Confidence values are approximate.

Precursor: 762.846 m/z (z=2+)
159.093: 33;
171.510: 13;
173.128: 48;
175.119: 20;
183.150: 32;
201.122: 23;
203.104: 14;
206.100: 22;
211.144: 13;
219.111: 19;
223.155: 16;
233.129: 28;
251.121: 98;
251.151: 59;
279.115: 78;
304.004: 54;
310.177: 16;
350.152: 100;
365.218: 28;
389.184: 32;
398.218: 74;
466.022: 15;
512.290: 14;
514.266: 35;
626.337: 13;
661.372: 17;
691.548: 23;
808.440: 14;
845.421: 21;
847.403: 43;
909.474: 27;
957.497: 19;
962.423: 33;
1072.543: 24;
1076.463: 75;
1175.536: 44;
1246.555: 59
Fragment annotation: y2 at 310.18, y4 at 514.27, y7 at 847.40, y8 at 962.42, y9 at 1076.46, y10 at 1175.54, y11 at 1246.56, b2 at 279.12, b3 at 350.15, a2 at 251.12, internal-FA at 219.11
Leading candidate: MFAVNDGFEGFYK (confidence 0.99)
Elemental formula: C72H97N15O20S
Calculated mass: 1523.6755 Da
Share of listed intensity explained: 46%
Backbone bonds with an ion: 7 of 12
Taxon: Danio rerio
Order not fixed by the main ion series: M1-F2, G7-E9, G10-F11, Y12-K13

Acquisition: Species: Danio rerio. Experimental condition: material: photoreceptor outer segments (retina); genotype: bbs1 knockout; time: adult, 5 months; extract: sucrose gradient enriched outer segments. Digestion was done with trypsin. Acquisition details: instrument Q Exactive HF, fragmentation HCD.